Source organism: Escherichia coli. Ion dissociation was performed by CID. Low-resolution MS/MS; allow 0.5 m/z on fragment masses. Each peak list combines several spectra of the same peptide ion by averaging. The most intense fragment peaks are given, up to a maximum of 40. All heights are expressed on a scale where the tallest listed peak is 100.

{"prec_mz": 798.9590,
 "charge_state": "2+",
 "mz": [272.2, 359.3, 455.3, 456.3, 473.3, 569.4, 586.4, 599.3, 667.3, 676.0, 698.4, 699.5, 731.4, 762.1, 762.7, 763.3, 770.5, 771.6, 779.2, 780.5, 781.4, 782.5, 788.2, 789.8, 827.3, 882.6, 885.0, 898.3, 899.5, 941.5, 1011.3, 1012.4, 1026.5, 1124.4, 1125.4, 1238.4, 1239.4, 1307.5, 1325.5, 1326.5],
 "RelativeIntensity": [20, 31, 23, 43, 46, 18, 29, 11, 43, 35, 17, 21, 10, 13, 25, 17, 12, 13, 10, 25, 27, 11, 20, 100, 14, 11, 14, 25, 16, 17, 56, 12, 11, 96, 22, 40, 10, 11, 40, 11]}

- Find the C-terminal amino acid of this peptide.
  R = arginine.

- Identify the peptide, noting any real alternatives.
  FVPAALVEAILNSPR (prob. 99%)

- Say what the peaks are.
  789.8 [p-H2O++] | 1124.4 [b11] | 1011.3 [b10] | 473.3 [y4] | 456.3 [y4-NH3] | 1325.5 [b13] | 676.0 [y13++] | 359.3 [y3] | 586.4 [y5] | 898.3 [b9] | 455.3 [y4-H2O] | 1125.4 [b11 iso1] | 699.5 [y6] | 272.2 [y2] | 569.4 [y5-NH3] | 698.4 [b7] | 827.3 [b8] | 1012.4 [b10 iso1] | 770.5 [y7] | 1326.5 [b13 iso1] | 599.3 [b6]

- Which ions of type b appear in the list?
  b6, b7, b8, b9, b10, b11 and b13.

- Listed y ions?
  y2, y3, y4, y5, y6, y7 and y13.

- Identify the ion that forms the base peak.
  The m/z 789.8 peak is p-H2O++, meaning the whole peptide after loss of water.